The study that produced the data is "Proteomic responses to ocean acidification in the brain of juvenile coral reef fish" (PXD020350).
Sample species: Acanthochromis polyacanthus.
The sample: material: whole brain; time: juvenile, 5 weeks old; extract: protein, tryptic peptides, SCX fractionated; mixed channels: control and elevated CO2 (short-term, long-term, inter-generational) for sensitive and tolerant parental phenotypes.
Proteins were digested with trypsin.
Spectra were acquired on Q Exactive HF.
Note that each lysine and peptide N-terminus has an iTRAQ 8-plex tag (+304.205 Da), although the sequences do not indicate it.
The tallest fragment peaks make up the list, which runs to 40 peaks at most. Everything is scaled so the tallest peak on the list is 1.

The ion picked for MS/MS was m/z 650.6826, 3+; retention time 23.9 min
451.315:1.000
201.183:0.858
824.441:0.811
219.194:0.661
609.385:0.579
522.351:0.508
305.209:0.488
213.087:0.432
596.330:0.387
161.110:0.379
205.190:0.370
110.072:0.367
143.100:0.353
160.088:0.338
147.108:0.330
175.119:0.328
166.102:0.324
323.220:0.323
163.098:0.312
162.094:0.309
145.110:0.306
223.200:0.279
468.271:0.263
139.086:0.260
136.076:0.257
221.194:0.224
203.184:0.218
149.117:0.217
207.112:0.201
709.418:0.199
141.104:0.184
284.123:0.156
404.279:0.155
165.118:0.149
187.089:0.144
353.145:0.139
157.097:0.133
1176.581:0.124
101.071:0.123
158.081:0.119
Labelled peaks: 451.315 y1 +K | 522.351 y2 +A | 609.385 y3 +S | 468.271 b1 +Y | 596.330 b2 +Q | 709.418 b3 +I | 824.441 b4 +D | 1176.581 b8-H2O | 284.123 internal-PDA | 101.071 Imm-Q | 136.076 Imm-Y | 305.209 tag ion
Plausible peptides:
1. YQIDPDASFSAK (0.99)
Precursor error: -4.9 ppm; Explained intensity: 37%; Protein match: Non-selective voltage-gated ion channel VDAC1 (A0A3Q1FGM4); Residues: 225-236; Protein's organism: Acanthochromis polyacanthus; Residues whose order the peaks leave open: P5-F9